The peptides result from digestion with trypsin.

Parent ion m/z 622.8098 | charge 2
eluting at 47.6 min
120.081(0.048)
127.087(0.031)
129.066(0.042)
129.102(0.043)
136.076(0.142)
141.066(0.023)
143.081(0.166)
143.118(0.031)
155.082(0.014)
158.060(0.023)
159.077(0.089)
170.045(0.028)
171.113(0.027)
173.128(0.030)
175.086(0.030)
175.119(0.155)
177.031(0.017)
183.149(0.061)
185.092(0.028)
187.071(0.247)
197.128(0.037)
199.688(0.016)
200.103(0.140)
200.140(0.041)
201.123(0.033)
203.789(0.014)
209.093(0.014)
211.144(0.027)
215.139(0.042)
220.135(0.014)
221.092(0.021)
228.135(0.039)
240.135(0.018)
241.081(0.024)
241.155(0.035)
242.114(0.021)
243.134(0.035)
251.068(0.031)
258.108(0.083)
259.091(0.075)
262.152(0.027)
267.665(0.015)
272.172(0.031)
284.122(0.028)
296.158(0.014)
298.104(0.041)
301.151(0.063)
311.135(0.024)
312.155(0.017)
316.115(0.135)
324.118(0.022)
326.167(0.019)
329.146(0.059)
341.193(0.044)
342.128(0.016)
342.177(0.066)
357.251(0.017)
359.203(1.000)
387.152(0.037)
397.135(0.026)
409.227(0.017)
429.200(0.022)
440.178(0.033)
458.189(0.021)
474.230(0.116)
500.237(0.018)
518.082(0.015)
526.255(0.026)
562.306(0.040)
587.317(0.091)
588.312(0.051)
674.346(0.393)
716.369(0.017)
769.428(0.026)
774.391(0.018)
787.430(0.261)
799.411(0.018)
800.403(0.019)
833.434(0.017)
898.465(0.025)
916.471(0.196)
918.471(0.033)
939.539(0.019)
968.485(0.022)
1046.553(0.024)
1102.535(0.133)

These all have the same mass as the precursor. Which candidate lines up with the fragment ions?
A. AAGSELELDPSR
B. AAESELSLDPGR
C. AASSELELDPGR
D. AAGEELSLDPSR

Option D, AAGEELSLDPSR. Match counts for b and y ions: 9 for A, 3 for B, 3 for C and 13 for D.

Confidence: almost certain
Fragment matches: 359.203 [y3], 674.346 [y6], 787.430 [y7], 187.071 [int(GE)], 916.471 [y8], 143.081 [b2], 175.119 [y1], 200.103 [b3], 316.115 [int(GEE)], 1102.535 [y10], 474.230 [y4], 587.317 [y5], 159.077 [int(GE-CO)], 258.108 [int(AGE)], 259.091 [int(EE)], 342.177 [y3-NH3], 301.151 [a4], 329.146 [b4], 341.193 [y3-H2O], 129.066 [int(AG)], 215.139 [int(EL-CO)], 298.104 [int(GEE-H2O)], 387.152 [int(AGEE)], 243.134 [int(EL)], 440.178 [b5-H2O], 201.123 [int(LS)], 173.128 [int(LS-CO)], 185.092 [int(PS)], 262.152 [y2], 898.465 [y8-H2O], 241.081 [int(EE-H2O)], 311.135 [b4-H2O], 429.200 [int(GEEL)], 458.189 [b5]